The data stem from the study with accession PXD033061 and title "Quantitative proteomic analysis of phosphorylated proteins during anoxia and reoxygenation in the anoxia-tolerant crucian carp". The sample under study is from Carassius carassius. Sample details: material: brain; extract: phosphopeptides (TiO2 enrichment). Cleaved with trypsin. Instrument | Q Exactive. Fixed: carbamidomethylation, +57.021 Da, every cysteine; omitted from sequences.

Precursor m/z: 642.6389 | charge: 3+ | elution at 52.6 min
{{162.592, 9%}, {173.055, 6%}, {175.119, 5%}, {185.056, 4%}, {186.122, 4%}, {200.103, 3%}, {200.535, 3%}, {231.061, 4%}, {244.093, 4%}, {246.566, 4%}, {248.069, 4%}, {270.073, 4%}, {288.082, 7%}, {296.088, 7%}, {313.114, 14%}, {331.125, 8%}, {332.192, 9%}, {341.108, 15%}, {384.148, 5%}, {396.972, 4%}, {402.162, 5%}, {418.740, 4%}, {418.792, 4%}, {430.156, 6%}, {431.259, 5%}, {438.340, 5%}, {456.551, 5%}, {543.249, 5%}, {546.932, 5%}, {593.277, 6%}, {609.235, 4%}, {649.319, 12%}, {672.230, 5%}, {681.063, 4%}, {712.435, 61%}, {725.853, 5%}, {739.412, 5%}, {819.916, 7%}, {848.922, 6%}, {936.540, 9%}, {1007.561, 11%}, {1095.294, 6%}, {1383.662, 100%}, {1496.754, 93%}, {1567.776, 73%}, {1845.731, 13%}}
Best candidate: DN[Deamidated]GAALSCEASHPALVGQK
Certainty: secure
Molecular formula: C79H128N24O30S
Calculated monoisotopic mass: 1924.8949 Da
Precursor error: -0.0 ppm
Share of listed intensity explained: 71%
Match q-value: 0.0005
Interpreted peaks: 173.055 N[Deamidated]G internal, 200.103 GAA internal, 231.061 b2, 244.093 N[Deamidated]GA internal, 248.069 SC internal, 270.073 b3-18, 288.082 b3, 332.192 y3, 341.108 b4-18, 402.162 a5, 430.156 b5, 431.259 y4, 712.435 y7, 819.916 y16^2, 1007.561 y10, 1383.662 y13, 1496.754 y14, 1567.776 y15